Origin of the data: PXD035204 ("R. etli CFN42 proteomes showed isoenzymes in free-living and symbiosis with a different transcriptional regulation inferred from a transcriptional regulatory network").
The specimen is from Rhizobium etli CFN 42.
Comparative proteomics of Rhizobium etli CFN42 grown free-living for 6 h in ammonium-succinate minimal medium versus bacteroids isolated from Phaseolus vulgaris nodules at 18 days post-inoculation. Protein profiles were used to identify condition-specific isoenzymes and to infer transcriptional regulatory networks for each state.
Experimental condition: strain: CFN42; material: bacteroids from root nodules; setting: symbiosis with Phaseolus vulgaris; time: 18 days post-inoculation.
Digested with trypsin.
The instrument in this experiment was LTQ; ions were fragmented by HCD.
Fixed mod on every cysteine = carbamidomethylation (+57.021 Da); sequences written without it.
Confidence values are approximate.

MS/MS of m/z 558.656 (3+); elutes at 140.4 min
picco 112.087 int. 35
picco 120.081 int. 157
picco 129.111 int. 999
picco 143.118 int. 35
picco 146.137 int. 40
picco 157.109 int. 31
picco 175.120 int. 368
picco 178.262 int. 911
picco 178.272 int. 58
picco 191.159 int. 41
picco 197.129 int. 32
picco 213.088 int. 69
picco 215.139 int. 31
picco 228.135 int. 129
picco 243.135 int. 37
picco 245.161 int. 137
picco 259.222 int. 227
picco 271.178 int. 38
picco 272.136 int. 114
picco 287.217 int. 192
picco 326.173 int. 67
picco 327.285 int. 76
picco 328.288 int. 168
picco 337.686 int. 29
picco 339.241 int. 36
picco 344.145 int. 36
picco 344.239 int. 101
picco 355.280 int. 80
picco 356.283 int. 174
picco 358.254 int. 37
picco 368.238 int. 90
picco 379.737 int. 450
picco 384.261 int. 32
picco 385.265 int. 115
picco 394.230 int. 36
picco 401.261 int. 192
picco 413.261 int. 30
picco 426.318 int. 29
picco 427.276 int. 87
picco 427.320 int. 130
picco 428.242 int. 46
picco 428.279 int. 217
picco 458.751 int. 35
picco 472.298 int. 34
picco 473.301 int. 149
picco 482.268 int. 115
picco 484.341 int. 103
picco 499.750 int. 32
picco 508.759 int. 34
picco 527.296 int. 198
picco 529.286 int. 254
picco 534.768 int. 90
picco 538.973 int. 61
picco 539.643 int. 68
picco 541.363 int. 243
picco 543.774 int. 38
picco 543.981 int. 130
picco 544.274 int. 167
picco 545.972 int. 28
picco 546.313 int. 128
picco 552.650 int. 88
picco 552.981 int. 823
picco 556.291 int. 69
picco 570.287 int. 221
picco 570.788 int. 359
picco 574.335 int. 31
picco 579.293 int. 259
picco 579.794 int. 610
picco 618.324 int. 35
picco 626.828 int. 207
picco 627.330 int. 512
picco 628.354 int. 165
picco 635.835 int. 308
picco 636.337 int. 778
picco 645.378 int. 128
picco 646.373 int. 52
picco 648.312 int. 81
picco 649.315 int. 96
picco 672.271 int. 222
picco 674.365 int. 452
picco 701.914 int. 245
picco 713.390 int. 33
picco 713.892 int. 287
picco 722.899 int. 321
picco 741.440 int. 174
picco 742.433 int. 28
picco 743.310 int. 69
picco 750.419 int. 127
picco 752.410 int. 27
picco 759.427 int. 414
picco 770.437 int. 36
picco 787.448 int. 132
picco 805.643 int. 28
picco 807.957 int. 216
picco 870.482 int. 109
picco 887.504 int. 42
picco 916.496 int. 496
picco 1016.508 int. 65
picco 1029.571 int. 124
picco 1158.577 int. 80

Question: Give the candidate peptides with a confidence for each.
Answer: RDLAAFLELVTNRR [99%]

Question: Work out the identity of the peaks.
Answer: Imm-R-NH3 = 112.087 | Imm-F = 120.081 | y1-H2O = 157.109 | y1 = 175.120 | b2 = 272.136 | b6^2 = 337.686 | y6^2 = 379.737 | b7^2 = 394.230 | y3-NH3 = 428.242 | b8^2 = 458.751 | b5 = 527.296 | y4-NH3 = 529.286 | y4 = 546.313 | p-H2O^3 = 552.650 | p-NH3^3 = 552.981 | y9^2 = 574.335 | y5-NH3 = 628.354 | y5 = 645.378 | a6 = 646.373 | b6 = 674.365 | y12^2 = 701.914 | y6-NH3 = 741.440 | b13^2 = 750.419 | y13^2 = 759.427 | b7 = 787.448 | y7-NH3 = 870.482 | y7 = 887.504 | b8 = 916.496 | b9 = 1029.571

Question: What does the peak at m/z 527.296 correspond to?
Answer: The ion at m/z 527.296 is b5, corresponding to the first 5 residues (RDLAA), charge 1+.